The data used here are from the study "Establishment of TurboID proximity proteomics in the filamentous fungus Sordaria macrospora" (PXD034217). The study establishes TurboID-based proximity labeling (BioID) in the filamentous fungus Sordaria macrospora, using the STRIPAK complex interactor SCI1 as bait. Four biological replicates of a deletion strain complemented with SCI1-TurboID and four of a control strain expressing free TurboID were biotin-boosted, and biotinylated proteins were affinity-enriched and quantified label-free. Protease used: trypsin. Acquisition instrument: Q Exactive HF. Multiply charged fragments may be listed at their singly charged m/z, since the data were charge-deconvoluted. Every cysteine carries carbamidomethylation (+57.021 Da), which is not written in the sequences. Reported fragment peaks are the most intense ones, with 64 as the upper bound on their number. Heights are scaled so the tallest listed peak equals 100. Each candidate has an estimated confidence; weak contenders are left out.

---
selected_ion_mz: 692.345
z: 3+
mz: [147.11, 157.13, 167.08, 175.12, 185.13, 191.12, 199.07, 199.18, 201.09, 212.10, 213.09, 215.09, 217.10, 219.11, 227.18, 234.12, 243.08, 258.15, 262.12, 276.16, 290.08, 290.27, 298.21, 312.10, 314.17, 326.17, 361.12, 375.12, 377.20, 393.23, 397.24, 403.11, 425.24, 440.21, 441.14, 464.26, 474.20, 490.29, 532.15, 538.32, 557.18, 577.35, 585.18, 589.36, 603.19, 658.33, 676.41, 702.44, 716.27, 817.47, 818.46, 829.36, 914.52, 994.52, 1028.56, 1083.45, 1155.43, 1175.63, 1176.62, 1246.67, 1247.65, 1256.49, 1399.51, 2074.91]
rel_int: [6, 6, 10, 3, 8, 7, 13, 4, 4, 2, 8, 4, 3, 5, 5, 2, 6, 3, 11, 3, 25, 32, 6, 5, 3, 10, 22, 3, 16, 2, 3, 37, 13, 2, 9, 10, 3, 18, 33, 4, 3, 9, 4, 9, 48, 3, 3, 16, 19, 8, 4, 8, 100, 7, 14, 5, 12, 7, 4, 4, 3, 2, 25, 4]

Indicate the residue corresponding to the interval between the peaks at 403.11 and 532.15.
For a gap of 129.04, the match is glutamate (E), with residue mass 129.04.

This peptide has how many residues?
Residues: 18.

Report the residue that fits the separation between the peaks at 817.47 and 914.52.
Here the gap is 97.05, a match for proline (P) with its residue mass of 97.05.

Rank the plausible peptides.
[Gln->pyro-Glu]-QMCEAILAFNPDLVITEK [99%]

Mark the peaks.
147.11,y1
157.13,AI-CO internal
185.13,AI internal
191.12,AF-CO internal
199.18,IL-CO internal
201.09,EA internal
212.10,NP internal
213.09,PD internal
215.09,a2
219.11,AF internal
227.18,IL internal
234.12,FN-CO internal
243.08,b2
258.15,y2-H2O
262.12,FN internal
276.16,y2
290.08,CE internal
298.21,AIL internal
314.17,EAI internal
326.17,PDL internal
361.12,CEA internal
375.12,a3
377.20,y3
403.11,b3
425.24,PDLV internal
440.21,NPDL internal
474.20,CEAI internal
490.29,y4
532.15,b4
538.32,PDLVI internal
585.18,b5-H2O
589.36,y5
603.19,b5
702.44,y6
716.27,b6
817.47,y7
829.36,b7
914.52,y8
1028.56,y9
1175.63,y10
1246.67,y11

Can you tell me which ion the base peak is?
The signal at m/z 914.52 is annotated y8: the last 8 residues (PDLVITEK), charge 1+.

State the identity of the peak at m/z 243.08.
The annotation at m/z 243.08 is b2, which stands for the first 2 residues (QM), charge 1+.

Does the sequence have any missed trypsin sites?
The peptide contains none.

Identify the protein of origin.
T-complex protein 1 subunit gamma (SMACR_02519, A0A8S8ZL63), residues 277 to 294.